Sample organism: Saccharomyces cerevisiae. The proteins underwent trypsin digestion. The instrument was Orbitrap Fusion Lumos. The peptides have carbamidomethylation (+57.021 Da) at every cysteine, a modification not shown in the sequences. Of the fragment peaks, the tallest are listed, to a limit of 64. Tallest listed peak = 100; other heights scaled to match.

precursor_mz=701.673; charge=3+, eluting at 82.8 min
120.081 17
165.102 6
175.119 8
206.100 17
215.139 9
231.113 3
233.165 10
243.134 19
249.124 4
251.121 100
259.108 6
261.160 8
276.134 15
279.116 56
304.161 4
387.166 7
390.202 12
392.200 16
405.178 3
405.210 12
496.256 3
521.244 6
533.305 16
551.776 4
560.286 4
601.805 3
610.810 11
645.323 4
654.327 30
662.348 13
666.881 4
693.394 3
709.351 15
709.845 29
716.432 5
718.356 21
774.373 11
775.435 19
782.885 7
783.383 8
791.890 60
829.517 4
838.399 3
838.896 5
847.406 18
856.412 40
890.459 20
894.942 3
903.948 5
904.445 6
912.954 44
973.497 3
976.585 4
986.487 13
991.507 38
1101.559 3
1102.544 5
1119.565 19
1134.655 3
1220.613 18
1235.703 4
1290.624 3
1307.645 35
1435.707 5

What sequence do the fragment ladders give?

Given a precursor m/z of 701.673 and a charge of 3+, the neutral mass equals 2101.997 Da.

Start at 19.018 (water plus a proton) and follow the y series from the C-terminus:
y1 175.119: +156.101 = R
y2 304.161: +129.042 = E
y3 405.210: +101.049 = T
y4 533.305: +128.095 = K
y5 662.348: +129.043 = E
y6 775.435: +113.087 = L/I
y7 890.459: +115.024 = D
y8 991.507: +101.048 = T
y9 1119.565: +128.058 = Q
y10 1220.613: +101.048 = T
y11 1307.645: +87.032 = S
y12 1435.707: +128.062 = Q
MH+ exceeds the last y ion by 667.30, corresponding to a gap of unknown composition

b ladder as read from the N-terminus, with a proton (1.007) as the base:
b2 279.116: +278.109 = possibly D + Y, or F + M (order not shown)
b3 392.200: +113.084 = L/I
b4 521.244: +129.044 = E

Across the two ladders, b 521.244 to the complement of y 1435.707: 147.06 = F

The steps fix <278.109>LEFQSTQTDLEKTER, where a mass stands for residues that they leave open. Each L may be isoleucine.

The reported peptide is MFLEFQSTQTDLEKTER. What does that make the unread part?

278.109 Da is MF, whose residues add up to 278.109.
The peptide's calculated mass is 2101.999 Da.

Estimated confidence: very high
Fragment matches:
251.12 → a2
791.89 → y13^2
279.12 → b2
912.95 → y15^2
856.41 → y14^2
991.51 → y8
1307.65 → y11
654.33 → y11^2
709.85 → y12-17^2
718.36 → y12^2
890.46 → y7
775.44 → y6
243.13 → internal LE
1119.57 → y9
847.41 → y14-18^2
1220.61 → y10
120.08 → imm. F
533.31 → y4
392.20 → b3
276.13 → internal FQ
709.35 → y12-18^2
986.49 → y16^2
662.35 → y5
405.21 → y3
390.20 → internal FLE
610.81 → y10^2
233.17 → internal FL-28
215.14 → internal LE-28
175.12 → y1
783.38 → y13-17^2
261.16 → internal FL
782.89 → y13-18^2
387.17 → internal EFQ-18
904.45 → y15-17^2
521.24 → b4
1102.54 → y9-17
1435.71 → y12
903.95 → y15-18^2
560.29 → y9^2
645.32 → y5-17
551.78 → y9-17^2
304.16 → y2
405.18 → internal EFQ
496.26 → y8^2
1290.62 → y11-17
601.81 → y10-18^2
973.50 → y8-18
1101.56 → y9-18